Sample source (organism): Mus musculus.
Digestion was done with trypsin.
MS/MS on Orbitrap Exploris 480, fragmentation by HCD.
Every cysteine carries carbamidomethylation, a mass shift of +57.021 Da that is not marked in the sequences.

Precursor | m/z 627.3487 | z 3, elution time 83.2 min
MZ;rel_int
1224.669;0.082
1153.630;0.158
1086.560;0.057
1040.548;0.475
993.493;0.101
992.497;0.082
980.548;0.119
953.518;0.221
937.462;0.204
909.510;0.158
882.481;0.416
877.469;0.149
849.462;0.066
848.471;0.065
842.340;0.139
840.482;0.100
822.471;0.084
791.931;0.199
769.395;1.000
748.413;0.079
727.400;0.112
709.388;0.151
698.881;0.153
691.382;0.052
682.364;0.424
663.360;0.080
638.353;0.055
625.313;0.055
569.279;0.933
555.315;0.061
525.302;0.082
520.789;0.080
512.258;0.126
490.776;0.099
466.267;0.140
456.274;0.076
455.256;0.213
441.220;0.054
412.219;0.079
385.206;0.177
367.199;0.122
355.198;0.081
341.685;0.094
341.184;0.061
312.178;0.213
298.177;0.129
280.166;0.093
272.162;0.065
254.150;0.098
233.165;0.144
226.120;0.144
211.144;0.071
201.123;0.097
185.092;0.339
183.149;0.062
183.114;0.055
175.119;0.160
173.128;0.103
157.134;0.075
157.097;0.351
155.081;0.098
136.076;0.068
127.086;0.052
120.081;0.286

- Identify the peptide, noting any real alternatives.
  SPLSVATALSALSLGAEHR (prob. 0.99)

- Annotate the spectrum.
  157.10 = a2, 173.13 = LS-CO internal, 175.12 = y1, 183.11 = LS-H2O internal, 183.15 = PL-CO internal, 185.09 = b2, 201.12 = LS internal, 211.14 = PL internal, 254.15 = VAT-H2O internal, 272.16 = VAT internal, 280.17 = b3-H2O, 298.18 = b3, 312.18 = y2, 341.69 = y6++, 367.20 = b4-H2O, 385.21 = b4, 441.22 = y3, 466.27 = b5-H2O, 512.26 = y4, 555.32 = b6, 569.28 = y5, 638.35 = b7-H2O, 663.36 = y13++, 682.36 = y6, 698.88 = y14++, 709.39 = b8-H2O, 727.40 = b8, 748.41 = y15++, 769.40 = y7, 791.93 = y16++, 822.47 = b9-H2O, 840.48 = b9, 848.47 = y17++, 882.48 = y8, 909.51 = b10-H2O, 953.52 = y9, 980.55 = b11-H2O, 1040.55 = y10, 1153.63 = y11, 1224.67 = y12

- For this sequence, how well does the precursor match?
  With a calculated m/z of 627.3461, the error comes to +4.2 ppm.

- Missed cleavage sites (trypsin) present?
  It has none.

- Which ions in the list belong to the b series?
  b2, b3, b4, b6, b8 and b9.